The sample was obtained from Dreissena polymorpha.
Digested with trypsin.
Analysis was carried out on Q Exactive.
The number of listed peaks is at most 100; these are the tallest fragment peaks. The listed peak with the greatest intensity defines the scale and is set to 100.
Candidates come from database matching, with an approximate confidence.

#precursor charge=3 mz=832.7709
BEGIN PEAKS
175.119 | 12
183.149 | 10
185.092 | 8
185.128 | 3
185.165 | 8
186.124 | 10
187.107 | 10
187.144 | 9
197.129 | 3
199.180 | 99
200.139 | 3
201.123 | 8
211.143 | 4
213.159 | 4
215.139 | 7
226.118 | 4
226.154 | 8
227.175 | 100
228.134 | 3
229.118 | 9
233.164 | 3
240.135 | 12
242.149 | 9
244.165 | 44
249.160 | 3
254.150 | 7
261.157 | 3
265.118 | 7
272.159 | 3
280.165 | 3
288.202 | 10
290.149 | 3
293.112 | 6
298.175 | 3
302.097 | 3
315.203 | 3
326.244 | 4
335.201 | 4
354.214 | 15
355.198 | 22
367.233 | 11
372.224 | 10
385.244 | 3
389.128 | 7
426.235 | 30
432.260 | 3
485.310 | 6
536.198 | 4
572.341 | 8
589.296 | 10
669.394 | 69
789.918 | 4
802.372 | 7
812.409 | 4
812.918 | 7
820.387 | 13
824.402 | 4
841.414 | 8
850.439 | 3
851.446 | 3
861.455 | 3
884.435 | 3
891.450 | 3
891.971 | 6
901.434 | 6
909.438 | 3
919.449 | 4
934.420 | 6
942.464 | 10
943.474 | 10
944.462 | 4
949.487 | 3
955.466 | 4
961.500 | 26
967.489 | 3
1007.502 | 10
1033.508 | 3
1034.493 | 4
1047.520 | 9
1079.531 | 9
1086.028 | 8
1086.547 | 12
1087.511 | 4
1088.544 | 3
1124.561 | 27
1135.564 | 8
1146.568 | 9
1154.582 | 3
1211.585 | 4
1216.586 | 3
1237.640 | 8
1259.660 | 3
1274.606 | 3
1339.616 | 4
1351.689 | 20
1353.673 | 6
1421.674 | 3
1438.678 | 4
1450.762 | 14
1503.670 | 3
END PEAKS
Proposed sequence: LLVSADDFGKVNLYEYPSIQPK [99%]
Molecular formula: C116H178N26O35
Mass error: -1.6 ppm
Share of listed intensity explained: 67%
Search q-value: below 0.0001
Protein: Echinoderm microtubule-associated protein-like 2 (DPMN_101980, A0A9D4LKE9)
Protein positions: 762-783
Stretches of unproven order: S4-D6, F8-K10, E15-Y16, P21-K22
Marked peaks:
| m/z | ion |
|---|---|
| 244.165 | y2 +PK |
| 372.224 | y3 +Q |
| 485.310 | y4 +I |
| 572.341 | y5 +S |
| 669.394 | y6 +P |
| 335.201 | y6²⁺ |
| 961.500 | y8 +EY |
| 1124.561 | y9 +Y |
| 1237.640 | y10 +L |
| 1351.689 | y11 +N |
| 1450.762 | y12 +V |
| 891.971 | y15²⁺ +FGK |
| 949.487 | y16²⁺ +D |
| 1086.028 | y19²⁺ +SAD |
| 1135.564 | y20²⁺ +V |
| 227.175 | b2 +LL |
| 326.244 | b3 +V |
| 1259.660 | b12 |
| 226.154 | y2-H2O |
| 354.214 | y3-H2O |
| 355.198 | y3-NH3 |
| 944.462 | y8-NH3 |
| 1033.508 | y18-H2O²⁺ |
| 199.180 | a2 |
| 185.092 | internal PS |
| 185.165 | internal LV-CO |
| 186.124 | internal GK |
| 187.107 | internal VS |
| 200.139 | internal NL-CO |
| 201.123 | internal SI |
| 213.159 | internal LV |
| 226.118 | internal QP |
| 228.134 | internal NL |
| 242.149 | internal IQ |
| 265.118 | internal YE-CO |
| 280.165 | internal PSI-H2O |
| 293.112 | internal YE |
| 298.175 | internal PSI |
| 302.097 | internal ADD |
| 389.128 | internal SADD |
| 426.235 | internal PSIQ |
| 432.260 | internal FGKV |